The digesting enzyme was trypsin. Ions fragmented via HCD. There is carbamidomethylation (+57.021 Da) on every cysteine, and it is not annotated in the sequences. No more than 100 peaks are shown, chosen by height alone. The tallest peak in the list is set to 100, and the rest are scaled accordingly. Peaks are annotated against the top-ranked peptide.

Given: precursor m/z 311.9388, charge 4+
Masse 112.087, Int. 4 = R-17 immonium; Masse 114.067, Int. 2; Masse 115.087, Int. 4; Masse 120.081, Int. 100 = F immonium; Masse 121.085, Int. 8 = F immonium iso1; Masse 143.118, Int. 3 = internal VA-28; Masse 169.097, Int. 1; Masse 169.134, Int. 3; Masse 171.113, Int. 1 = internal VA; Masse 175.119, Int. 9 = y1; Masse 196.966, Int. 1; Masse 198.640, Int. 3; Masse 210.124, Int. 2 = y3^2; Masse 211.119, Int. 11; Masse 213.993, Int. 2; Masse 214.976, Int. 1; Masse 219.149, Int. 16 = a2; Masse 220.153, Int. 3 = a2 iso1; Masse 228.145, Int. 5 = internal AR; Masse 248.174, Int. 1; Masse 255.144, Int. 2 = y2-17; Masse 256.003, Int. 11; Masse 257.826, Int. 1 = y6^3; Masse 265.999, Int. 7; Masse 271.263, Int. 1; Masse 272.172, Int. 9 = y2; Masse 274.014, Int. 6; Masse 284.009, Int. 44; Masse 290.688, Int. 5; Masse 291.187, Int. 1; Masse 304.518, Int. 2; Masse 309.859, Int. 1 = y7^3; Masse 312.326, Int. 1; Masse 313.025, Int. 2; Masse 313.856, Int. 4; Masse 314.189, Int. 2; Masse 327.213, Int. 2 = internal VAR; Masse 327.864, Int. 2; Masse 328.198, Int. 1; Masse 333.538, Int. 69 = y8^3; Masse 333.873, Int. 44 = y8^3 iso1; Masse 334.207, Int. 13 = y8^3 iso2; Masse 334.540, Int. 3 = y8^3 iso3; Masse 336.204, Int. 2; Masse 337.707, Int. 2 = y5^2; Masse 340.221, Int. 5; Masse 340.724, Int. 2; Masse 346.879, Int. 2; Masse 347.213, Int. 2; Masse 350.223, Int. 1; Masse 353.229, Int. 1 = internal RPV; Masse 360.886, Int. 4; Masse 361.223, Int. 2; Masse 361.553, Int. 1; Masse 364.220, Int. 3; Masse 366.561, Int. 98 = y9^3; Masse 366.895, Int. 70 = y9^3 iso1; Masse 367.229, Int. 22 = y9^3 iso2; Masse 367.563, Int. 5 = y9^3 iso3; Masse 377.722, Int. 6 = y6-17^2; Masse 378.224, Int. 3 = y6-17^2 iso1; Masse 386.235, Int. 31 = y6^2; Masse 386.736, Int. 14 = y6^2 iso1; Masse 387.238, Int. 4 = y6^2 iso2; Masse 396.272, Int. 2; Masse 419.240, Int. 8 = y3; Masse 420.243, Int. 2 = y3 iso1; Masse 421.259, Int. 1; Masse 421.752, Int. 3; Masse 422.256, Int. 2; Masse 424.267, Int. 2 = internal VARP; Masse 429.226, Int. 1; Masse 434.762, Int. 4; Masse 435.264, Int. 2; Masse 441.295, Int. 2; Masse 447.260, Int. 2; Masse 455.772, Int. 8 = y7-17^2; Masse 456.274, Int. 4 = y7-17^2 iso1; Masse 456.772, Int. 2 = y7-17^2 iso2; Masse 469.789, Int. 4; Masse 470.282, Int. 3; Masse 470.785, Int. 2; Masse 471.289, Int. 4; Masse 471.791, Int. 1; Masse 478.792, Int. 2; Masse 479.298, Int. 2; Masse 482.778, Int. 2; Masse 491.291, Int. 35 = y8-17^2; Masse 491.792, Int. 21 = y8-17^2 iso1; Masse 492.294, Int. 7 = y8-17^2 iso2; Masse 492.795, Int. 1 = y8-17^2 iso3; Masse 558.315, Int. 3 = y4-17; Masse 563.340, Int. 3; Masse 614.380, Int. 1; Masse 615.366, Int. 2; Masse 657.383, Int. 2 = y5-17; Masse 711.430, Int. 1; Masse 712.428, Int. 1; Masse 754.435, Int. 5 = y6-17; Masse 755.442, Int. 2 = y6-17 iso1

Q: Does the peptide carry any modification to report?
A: No modifications to list.

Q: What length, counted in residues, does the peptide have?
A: 10 residues long.

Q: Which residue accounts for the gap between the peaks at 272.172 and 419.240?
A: The gap equals 147.068 and corresponds to phenylalanine (F), which has a residue mass of 147.068.

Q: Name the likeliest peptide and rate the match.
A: FVARPVRFPR (prob. 99%)

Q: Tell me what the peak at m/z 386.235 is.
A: m/z 386.235 is labelled y6^2, which refers to the last 6 residues (PVRFPR), charge 2+.

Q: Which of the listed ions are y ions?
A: y1, y2, y3, y5, y6, y7, y8 and y9.

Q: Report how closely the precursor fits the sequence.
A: Using the theoretical m/z of 311.9398, one obtains an error of -3.3 ppm.

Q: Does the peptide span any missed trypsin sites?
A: Count: 1. Location: after R7.